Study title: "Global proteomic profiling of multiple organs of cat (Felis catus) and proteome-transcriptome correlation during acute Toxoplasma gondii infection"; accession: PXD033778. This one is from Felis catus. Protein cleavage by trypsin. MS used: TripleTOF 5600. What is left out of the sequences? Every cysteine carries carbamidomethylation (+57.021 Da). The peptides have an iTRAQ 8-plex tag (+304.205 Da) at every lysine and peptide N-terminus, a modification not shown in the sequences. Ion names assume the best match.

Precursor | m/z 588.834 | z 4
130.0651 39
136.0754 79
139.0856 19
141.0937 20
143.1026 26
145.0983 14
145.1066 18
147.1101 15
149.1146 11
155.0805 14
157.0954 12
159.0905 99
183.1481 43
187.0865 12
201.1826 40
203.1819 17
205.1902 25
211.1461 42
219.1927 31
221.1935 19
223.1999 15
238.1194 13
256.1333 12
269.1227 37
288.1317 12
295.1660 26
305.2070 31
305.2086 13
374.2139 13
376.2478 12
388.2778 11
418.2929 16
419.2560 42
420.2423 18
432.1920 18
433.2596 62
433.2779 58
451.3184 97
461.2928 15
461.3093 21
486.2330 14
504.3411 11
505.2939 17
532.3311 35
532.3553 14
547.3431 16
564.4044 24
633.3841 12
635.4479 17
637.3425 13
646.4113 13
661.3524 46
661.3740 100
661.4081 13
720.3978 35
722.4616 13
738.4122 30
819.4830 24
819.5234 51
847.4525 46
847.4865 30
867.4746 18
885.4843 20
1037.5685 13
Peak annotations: {"451.3184": "y1+", "564.4044": "y2+", "635.4479": "y3+", "722.4616": "y4+", "819.5234": "y5+", "419.2560": "b1+", "532.3311": "b2+", "661.3740": "b3+", "847.4525": "b4+", "504.3411": "a2+", "633.3841": "a3+", "486.2330": "int TWTP", "159.0905": "W immonium"}
Top hit: NLEWIAGGTWTPSALK
Estimated confidence: confident, 99%
Modifications: only the fixed ones; Formula: C95[13C]14H170N26[15N]2O29; Explained intensity: 32%; Cleavages seen: 9 of 15; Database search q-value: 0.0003; Observed mass: 2351.307 Da